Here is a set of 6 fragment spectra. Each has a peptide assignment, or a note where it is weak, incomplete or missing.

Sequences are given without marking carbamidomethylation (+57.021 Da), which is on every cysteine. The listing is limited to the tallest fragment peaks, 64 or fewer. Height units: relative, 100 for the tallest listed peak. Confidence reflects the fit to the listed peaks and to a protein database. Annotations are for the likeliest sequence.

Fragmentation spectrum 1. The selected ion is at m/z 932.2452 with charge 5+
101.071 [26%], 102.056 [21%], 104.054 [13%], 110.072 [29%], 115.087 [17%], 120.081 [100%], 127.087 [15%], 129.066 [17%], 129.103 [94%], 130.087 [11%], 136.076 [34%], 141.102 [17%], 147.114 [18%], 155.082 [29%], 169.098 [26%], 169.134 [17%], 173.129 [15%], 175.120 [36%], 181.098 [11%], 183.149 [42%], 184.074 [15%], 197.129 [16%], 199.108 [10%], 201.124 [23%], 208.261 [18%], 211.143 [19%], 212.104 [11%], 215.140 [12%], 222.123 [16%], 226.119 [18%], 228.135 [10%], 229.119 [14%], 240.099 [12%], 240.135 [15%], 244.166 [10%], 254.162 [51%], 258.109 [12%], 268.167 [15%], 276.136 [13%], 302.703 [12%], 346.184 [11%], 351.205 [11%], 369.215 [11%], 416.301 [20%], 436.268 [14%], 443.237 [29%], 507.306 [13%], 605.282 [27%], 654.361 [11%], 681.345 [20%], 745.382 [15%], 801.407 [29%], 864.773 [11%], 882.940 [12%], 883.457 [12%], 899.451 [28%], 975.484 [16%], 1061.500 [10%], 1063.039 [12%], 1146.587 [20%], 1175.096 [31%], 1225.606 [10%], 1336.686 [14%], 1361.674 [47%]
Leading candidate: no confident match

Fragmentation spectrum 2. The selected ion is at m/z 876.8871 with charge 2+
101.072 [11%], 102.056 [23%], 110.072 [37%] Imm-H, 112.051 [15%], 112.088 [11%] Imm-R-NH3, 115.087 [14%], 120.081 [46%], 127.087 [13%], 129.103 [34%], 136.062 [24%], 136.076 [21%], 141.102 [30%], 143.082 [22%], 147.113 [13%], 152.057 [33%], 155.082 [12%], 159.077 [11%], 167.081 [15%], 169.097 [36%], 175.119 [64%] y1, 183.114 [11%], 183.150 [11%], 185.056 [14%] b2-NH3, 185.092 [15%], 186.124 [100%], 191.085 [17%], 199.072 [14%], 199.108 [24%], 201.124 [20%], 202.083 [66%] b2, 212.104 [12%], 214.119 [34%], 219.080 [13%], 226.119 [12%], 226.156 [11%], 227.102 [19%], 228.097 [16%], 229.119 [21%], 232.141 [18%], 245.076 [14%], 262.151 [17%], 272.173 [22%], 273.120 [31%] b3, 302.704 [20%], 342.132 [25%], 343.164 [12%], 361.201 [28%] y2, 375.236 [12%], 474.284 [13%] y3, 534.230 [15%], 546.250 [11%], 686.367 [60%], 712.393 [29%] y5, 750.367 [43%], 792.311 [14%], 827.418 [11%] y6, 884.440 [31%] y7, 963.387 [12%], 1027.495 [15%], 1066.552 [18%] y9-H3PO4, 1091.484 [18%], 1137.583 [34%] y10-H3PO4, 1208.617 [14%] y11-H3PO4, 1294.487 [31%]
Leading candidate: SNASSAAS[+79.9663]LGDTHIWR [almost certain]
Calculated mass: 1751.7628 Da; Bonds covered: 8 of 15

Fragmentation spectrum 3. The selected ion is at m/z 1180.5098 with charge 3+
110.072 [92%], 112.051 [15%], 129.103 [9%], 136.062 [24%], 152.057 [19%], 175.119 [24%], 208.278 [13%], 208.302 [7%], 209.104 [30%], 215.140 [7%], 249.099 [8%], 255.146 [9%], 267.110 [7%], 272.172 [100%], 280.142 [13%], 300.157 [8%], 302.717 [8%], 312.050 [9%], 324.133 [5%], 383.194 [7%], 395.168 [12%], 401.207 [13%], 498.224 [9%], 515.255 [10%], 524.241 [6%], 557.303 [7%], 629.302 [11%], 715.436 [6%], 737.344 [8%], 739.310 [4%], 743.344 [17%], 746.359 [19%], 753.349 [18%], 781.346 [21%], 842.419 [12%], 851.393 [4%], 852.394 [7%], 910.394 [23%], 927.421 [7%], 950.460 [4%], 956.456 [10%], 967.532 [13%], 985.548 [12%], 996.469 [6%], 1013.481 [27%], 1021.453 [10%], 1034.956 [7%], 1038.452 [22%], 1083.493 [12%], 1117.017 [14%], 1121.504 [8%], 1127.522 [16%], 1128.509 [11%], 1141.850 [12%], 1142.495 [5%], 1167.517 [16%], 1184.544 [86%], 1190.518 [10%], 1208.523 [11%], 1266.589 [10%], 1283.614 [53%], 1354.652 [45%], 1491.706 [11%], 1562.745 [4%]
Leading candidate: no peptide assigned

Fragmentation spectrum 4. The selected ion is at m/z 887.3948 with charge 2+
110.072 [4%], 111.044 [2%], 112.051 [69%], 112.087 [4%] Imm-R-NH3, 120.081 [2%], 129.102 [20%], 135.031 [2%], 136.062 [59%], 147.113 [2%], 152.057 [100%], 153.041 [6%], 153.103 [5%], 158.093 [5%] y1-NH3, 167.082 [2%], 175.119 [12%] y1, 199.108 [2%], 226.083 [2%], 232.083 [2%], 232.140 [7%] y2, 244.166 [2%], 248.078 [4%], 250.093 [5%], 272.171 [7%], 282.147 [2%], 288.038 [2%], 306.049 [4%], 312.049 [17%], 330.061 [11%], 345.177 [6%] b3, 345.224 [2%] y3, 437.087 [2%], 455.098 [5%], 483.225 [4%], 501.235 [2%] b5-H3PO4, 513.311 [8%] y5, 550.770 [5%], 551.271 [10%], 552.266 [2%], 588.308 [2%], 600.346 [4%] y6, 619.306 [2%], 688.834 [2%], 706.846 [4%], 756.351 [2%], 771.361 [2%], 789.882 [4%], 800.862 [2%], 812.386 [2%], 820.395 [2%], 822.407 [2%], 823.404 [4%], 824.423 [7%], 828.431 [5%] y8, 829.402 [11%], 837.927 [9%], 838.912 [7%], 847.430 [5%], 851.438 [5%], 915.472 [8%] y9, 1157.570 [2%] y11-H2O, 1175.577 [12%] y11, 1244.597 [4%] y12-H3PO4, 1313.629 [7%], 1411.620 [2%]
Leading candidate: KTDSS[+79.9663]PYSNNSPALGR [highly likely]; KTDS[+79.9663]SPYSNNSPALGR [less likely]
Localization is not certain.
Calculated mass: 1772.7731 Da; Bonds covered: 9 of 15

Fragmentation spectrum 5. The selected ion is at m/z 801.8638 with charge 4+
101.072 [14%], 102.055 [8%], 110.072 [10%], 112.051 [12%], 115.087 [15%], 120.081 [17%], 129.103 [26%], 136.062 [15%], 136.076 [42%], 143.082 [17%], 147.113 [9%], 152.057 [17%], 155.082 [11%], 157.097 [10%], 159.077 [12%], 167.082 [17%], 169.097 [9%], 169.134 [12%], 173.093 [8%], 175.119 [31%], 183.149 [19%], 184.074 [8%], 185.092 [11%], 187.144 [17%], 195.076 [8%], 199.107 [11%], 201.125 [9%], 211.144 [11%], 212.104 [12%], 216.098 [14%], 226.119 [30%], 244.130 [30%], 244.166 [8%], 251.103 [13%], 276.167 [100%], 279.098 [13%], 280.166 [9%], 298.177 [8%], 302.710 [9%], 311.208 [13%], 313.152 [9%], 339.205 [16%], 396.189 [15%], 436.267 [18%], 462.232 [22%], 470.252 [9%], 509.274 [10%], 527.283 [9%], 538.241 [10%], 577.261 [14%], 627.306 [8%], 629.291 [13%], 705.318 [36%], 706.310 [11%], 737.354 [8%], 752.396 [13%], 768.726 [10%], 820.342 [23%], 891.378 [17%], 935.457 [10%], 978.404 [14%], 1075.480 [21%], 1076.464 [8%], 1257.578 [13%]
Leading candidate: no peptide assigned

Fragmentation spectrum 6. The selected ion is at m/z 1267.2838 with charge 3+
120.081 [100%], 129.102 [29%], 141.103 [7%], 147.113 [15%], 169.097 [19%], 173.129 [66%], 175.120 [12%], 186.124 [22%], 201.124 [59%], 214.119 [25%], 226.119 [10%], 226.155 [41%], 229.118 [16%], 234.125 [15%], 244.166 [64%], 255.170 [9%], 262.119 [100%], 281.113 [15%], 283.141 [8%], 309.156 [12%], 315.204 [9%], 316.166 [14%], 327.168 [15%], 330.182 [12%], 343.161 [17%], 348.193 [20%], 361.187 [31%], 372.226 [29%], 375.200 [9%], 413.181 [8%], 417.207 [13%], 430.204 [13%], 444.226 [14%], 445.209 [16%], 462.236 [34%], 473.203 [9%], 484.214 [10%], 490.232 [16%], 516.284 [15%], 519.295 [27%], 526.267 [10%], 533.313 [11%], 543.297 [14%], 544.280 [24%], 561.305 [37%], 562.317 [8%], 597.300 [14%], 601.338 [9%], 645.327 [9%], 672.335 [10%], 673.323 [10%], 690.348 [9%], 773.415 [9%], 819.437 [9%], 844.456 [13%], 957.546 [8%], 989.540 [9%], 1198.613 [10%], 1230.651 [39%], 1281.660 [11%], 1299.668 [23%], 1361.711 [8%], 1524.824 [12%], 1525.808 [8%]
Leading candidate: unknown

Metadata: Organism of origin: Neurospora crassa. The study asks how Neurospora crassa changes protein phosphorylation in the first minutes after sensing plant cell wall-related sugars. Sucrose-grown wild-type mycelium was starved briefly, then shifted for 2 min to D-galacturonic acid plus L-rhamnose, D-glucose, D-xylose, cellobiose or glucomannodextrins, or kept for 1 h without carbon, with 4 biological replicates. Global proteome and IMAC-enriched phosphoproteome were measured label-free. Measurements were performed with Q Exactive as the instrument.